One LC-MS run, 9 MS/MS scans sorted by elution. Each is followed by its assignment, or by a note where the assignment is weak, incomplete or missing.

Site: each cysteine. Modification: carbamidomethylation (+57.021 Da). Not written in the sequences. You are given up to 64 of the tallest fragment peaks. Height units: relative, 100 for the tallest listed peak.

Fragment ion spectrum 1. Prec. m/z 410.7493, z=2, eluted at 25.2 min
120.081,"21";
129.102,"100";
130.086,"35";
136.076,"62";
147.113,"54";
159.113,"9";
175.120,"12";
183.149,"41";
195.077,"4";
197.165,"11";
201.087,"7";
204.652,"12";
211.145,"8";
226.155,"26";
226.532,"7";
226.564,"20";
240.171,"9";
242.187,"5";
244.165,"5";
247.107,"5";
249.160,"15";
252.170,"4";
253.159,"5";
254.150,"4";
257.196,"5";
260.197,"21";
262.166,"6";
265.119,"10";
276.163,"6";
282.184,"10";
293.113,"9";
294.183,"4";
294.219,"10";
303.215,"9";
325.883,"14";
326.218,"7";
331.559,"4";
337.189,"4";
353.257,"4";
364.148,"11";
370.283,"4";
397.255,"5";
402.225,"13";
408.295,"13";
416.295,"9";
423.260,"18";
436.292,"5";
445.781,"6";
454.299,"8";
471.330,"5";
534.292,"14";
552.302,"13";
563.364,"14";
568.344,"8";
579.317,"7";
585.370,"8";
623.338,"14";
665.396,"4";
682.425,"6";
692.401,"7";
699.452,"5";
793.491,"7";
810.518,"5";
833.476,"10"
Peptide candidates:
#1 KIVDAFK: 70%
Assignments:
ion	m/z
immonium F	120.081
y1-H2O+	129.102
y1-NH3+	130.086
y1+	147.113
b2+	242.187
y2+	294.183
y5+	579.317
y6+	692.401

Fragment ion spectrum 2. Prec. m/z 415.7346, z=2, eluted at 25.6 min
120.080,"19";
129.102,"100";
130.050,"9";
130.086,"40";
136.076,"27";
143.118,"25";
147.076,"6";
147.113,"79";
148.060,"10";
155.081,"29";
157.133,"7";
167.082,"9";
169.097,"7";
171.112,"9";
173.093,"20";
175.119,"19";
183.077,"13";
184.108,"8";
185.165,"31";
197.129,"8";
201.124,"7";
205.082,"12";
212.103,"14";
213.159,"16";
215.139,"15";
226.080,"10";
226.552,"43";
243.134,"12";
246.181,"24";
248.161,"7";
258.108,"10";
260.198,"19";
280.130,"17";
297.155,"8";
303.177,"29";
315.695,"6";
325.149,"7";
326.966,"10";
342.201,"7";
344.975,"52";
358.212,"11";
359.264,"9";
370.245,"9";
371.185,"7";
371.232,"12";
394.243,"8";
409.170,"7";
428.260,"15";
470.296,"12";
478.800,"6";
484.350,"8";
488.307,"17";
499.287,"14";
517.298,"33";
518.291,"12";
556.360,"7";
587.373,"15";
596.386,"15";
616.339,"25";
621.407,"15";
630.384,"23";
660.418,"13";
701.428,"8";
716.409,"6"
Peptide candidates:
#1 ENVEIVK: 98%
Precursor mass error: +0.1 ppm
Residues whose order the peaks leave open: E1-N2
Assignments:
ion	m/z
y1-H2O+	129.102
y1-NH3+	130.086
y1+	147.113
b2-H2O+	226.080
y2+	246.181
b3-H2O+	325.149
internal-VEI	342.201
y3+	359.264
y4-H2O+	470.296
y4+	488.307
y5+	587.373

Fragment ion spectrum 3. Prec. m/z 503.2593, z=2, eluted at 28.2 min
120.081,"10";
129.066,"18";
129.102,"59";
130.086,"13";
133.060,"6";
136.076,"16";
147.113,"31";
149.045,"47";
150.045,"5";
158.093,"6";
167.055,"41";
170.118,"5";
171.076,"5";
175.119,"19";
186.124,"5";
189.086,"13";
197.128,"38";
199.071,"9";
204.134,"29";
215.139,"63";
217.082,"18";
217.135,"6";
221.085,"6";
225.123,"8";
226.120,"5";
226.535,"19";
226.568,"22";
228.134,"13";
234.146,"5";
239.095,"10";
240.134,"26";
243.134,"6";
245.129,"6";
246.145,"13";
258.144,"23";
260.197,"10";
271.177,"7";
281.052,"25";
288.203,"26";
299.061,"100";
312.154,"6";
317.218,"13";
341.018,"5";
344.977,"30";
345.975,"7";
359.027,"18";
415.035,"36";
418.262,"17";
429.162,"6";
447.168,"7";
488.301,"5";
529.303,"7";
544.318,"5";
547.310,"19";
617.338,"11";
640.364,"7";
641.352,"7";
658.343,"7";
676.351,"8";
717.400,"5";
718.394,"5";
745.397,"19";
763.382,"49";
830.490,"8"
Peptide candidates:
#1 EISEETLGK: 99%
Precursor mass error: +1.4 ppm
Residues whose order the peaks leave open: E1-I2
Assignments:
ion	m/z
y1-H2O+	129.102
y1-NH3+	130.086
y1+	147.113
y2-H2O+	186.124
y2+	204.134
a2+	215.139
b2-H2O+	225.123
b2+	243.134
b3-H2O+	312.154
y3+	317.218
y4+	418.262
y5-H2O+	529.303
y5+	547.310
y6-H2O+	658.343
y6+	676.351
y7+	763.382

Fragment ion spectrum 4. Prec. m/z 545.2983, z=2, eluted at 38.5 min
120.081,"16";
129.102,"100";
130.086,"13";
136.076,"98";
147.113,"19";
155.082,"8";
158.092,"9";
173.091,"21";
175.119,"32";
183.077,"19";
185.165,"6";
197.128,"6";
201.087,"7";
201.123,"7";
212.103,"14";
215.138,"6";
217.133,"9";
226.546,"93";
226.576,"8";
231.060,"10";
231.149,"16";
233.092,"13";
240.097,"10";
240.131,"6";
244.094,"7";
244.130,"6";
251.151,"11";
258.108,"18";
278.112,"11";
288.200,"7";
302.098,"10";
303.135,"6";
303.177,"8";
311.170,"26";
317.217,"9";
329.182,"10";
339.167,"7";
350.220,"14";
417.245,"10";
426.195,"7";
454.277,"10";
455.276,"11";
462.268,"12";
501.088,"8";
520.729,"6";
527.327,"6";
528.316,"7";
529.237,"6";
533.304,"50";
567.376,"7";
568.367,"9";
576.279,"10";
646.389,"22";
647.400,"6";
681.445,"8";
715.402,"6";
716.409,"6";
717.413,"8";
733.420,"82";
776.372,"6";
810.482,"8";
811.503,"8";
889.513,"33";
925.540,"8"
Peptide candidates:
#1 EAGVSIATVSR: 99%
Precursor mass error: -0.5 ppm
Residues whose order the peaks leave open: E1-A2, T8-S10
Assignments:
ion	m/z
y1-NH3+	158.092
a2+	173.091
y1+	175.119
b2-H2O+	183.077
b2+	201.087
b3-H2O+	240.097
internal-GVS	244.130
b3+	258.108
b4-H2O+	339.167
b5-H2O+	426.195
y4+	462.268
y5+	533.304
y6+	646.389
y7+	733.420
y9+	889.513

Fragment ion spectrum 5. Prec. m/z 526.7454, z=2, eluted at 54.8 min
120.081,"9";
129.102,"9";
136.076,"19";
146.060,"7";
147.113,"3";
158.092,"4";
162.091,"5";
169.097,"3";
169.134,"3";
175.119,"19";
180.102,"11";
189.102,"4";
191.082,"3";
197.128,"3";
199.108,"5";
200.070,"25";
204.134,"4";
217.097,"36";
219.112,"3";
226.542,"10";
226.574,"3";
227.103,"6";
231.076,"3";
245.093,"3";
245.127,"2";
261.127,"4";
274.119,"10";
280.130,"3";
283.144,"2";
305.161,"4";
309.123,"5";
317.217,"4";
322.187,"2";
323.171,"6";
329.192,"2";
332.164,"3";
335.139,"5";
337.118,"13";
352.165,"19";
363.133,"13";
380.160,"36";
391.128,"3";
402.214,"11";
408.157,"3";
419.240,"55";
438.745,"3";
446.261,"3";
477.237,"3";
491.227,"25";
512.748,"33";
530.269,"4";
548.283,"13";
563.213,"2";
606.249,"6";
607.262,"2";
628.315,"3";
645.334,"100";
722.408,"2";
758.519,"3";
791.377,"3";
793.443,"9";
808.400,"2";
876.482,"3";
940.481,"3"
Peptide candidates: no peptide assigned
A peptide near this m/z would explain some peaks: IM(ox)AYIEIGK, 2+, precursor 527.29. Ions: y1+ 147.113, y2+ 204.134, b2+ 261.127, y3+ 317.217, b3+ 332.164, y4+ 446.261, y6+ 722.408, y7+ 793.443, y8+ 940.481

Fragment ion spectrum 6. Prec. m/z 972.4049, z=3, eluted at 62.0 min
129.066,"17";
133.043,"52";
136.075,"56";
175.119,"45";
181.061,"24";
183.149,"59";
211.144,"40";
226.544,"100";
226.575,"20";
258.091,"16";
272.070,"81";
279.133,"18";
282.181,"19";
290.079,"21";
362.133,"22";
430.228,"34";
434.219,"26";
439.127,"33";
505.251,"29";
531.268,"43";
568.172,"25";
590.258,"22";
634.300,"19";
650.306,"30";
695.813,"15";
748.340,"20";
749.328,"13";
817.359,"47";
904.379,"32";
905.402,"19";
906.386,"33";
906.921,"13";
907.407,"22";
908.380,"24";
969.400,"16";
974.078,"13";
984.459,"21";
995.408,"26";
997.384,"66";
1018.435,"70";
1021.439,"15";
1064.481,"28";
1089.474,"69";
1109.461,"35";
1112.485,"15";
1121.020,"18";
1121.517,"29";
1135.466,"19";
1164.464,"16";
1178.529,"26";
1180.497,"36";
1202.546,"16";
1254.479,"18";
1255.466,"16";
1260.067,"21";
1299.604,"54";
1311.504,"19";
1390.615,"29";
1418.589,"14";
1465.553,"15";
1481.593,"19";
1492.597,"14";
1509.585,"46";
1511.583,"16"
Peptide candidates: unidentified

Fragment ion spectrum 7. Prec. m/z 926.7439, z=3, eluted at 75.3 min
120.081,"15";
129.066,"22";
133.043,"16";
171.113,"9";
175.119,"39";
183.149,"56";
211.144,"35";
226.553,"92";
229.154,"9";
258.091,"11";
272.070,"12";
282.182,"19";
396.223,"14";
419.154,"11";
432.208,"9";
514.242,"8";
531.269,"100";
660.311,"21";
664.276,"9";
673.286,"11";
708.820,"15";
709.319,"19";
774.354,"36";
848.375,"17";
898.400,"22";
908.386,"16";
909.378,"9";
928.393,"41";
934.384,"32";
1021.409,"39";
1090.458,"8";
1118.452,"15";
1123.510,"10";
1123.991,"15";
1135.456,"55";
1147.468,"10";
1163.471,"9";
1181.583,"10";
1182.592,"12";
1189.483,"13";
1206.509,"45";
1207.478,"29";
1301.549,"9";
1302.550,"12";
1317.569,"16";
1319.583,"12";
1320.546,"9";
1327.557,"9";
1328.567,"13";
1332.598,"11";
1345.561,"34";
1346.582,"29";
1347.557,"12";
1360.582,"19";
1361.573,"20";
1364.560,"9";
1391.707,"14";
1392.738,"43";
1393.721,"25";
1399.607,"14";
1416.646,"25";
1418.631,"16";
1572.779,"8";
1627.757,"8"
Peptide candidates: unknown

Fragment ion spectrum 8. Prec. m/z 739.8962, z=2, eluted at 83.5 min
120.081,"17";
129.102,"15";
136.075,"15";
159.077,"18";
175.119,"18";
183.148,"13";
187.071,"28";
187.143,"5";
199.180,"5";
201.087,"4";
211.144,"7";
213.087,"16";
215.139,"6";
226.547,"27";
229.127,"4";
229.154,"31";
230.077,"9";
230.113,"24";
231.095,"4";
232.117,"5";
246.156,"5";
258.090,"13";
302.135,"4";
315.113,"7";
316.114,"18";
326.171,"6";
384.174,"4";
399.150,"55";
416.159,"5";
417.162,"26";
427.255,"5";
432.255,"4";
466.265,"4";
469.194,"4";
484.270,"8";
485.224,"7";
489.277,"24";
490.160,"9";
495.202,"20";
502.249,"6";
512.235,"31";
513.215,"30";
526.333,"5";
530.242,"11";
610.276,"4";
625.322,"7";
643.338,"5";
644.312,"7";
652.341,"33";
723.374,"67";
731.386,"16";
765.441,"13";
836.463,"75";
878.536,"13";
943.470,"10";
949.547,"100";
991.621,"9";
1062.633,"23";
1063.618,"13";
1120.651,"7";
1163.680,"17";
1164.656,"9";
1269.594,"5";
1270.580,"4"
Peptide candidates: unidentified

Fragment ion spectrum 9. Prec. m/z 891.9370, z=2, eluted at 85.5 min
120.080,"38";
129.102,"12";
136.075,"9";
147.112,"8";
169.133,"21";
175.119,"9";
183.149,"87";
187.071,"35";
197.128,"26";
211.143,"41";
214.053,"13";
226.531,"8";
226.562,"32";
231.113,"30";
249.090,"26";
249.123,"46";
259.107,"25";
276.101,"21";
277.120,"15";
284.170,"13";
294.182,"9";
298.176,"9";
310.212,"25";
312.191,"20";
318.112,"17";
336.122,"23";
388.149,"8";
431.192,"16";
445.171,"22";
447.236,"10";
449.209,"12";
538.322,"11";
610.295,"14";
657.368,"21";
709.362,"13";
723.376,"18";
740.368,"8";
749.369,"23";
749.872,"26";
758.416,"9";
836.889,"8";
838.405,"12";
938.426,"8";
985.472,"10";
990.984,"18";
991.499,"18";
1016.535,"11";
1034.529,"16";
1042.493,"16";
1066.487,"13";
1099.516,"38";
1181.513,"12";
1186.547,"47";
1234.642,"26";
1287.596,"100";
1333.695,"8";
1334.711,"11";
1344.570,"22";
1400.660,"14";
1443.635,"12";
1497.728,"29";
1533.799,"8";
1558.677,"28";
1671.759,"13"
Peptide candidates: no peptide assigned
A peptide near this m/z would explain some peaks: EFEGMTPVLIDVYDQNDNRYEK, 3+, precursor 892.41. Ions: y1+ 147.112, b2+ 277.120, y5+ 709.362, y8+ 1066.487, y9+ 1181.513, y12+ 1558.677, y13+ 1671.759

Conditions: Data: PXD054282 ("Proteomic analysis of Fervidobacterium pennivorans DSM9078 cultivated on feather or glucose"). The sample is from Fervidobacterium pennivorans DSM 9078. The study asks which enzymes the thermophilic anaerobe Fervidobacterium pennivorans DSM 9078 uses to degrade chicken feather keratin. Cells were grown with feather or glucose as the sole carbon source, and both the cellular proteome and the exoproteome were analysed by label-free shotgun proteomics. Sample conditions: strain: DSM 9078; genome: CP003260. Proteins were cut into peptides with trypsin. Tandem mass spectra were obtained on Orbitrap Exploris 480.